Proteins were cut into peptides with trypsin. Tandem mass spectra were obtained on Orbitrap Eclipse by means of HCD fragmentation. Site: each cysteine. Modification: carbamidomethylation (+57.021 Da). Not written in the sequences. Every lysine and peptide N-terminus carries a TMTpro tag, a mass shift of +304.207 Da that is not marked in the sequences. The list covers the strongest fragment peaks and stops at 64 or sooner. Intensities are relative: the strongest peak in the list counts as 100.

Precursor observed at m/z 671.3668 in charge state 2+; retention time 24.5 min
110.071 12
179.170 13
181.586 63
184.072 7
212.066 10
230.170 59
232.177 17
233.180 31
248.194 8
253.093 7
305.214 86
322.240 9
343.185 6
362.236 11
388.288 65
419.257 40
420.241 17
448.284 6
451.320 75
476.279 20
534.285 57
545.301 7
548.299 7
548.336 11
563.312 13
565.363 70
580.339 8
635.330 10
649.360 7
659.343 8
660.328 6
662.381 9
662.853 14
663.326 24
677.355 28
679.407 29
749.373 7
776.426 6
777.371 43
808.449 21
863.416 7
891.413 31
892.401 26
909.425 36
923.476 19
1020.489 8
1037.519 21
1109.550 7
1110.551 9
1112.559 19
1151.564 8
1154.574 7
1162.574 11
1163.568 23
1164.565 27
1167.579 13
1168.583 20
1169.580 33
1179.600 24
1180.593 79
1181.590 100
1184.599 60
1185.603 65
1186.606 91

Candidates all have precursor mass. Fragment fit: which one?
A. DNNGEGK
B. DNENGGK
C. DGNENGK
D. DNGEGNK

Option B. Matched b and y ions per candidate: 5 for A, 9 for B, 3 for C and 7 for D.

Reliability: 0.98
Annotated peaks: 305.214: tag ion | 420.241: b1 | 451.320: y1 | 534.285: b2 | 548.336: y3-17 | 565.363: y3 | 635.330: a3 | 662.381: y4-17 | 662.853: parent-17^2 | 663.326: b3 | 679.407: y4 | 749.373: a4 | 777.371: b4 | 808.449: y5 | 863.416: a6 | 891.413: b6